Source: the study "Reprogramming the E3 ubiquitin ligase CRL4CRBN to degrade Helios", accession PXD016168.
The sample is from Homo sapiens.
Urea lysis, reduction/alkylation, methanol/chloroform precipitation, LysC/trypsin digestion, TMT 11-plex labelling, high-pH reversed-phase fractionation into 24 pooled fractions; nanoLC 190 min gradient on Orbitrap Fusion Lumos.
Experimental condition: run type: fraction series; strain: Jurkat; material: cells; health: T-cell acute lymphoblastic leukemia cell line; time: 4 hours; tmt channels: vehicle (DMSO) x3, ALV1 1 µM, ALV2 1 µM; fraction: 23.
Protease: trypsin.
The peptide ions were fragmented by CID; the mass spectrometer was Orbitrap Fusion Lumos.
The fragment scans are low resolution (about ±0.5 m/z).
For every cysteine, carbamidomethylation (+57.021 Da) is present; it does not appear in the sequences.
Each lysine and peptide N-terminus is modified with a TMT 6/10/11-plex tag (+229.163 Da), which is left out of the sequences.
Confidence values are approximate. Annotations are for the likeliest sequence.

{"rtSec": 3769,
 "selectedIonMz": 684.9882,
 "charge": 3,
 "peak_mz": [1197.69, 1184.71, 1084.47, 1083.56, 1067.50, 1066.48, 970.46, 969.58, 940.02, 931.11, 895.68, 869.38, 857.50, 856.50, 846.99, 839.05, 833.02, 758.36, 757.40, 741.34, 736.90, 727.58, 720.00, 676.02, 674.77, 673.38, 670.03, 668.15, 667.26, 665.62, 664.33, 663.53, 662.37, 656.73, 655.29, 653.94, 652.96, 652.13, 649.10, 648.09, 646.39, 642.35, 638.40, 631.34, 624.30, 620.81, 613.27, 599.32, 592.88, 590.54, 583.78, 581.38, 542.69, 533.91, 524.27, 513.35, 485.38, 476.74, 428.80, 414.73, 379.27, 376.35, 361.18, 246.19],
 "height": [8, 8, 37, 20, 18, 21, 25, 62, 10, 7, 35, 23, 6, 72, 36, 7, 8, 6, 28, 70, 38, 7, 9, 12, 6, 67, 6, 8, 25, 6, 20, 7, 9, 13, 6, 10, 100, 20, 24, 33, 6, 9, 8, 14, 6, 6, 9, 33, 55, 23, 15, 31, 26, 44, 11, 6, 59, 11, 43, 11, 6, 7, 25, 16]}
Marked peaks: 246.19 [y2 +AR], 361.18 [y3 +D], 524.27 [y4 +Y], 581.38 [y5 +G], 741.34 [y6 +C], 869.38 [y7 +Q], 1084.47 [y9 +NT], 1197.69 [y10 +I], 599.32 [y10^2], 513.35 [b3 +DPA], 642.35 [b4 +E], 757.40 [b5 +D], 379.27 [b5^2], 856.50 [b6 +V], 428.80 [b6^2], 969.58 [b7 +I], 1083.56 [b8 +N], 1184.71 [b9 +T], 592.88 [b9^2], 656.73 [b10^2 +Q], 736.90 [b11^2 +C], 846.99 [b13^2 +GY], 940.02 [b15^2 +DA], 476.74 [y8-H2O^2], 590.54 [y10-H2O^2], 624.30 [b4-H2O], 583.78 [b9-H2O^2], 648.09 [b10-H2O^2], 895.68 [b14-H2O^2], 931.11 [b15-H2O^2], 485.38 [a3], 542.69 [y9^2 or b8^2], 1066.48 [y9-H2O or b8-NH3], 758.36 [b5 M+1], 857.50 [b6 M+1]
Sequences that fit: {"DPAEDVINTQCGYDAR": "almost certain, 99%"}
Modifications: only the fixed ones; Molecular formula: C82[13C]4H134N23[15N]O32S; Precursor error: +0.3 ppm; Intensity explained: 64%; Cleavages seen: 13 of 15; From protein: Tetraspanin-5 (TSPAN5, P62079); Position in protein: 190-205; Neutral mass: 2051.943 Da